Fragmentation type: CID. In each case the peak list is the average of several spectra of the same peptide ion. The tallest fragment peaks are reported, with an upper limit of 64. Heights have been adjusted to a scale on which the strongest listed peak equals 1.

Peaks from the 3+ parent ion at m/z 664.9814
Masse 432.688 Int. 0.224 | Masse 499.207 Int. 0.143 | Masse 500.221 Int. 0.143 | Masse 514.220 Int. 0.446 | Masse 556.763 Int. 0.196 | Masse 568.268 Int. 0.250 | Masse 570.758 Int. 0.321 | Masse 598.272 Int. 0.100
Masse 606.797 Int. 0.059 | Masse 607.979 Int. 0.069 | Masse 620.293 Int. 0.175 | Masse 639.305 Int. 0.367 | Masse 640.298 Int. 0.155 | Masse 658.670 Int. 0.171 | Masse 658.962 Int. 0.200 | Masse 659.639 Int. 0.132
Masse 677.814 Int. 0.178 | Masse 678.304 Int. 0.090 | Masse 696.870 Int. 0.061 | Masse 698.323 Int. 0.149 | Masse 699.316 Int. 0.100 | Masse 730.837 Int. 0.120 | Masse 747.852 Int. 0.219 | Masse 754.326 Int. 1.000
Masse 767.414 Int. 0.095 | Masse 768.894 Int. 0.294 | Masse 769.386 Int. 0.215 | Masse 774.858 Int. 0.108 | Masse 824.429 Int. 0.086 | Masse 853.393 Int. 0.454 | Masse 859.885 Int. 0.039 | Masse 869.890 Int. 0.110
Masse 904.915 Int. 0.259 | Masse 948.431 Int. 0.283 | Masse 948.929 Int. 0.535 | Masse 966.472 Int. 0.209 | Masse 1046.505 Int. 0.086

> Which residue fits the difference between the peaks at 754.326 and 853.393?
The residue matching the gap of 99.067 is valine (V), residue mass 99.068.

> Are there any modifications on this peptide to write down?
No, there is none to report.

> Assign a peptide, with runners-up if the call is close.
PSAQDVHEYLVDAYETR
Assignment confidence: 0.99

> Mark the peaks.
432.688 b(8)++
499.207 b(5)
514.220 b(9)++
556.763 y(9)-NH3++
568.268 y(4)
570.758 b(10)++
598.272 b(6)
620.293 b(11)++
639.305 y(5)
640.298 y(5) iso1
658.962 p-H2O+++
677.814 b(12)++
698.323 y(11)++
747.852 y(12)++
754.326 y(6)
853.393 y(7)
904.915 y(15)++
948.431 y(16)++
948.929 y(16)++ iso1
966.472 y(8)

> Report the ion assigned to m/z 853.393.
The signal at m/z 853.393 corresponds to y(7), namely the last 7 residues (VDAYETR), charge 1+.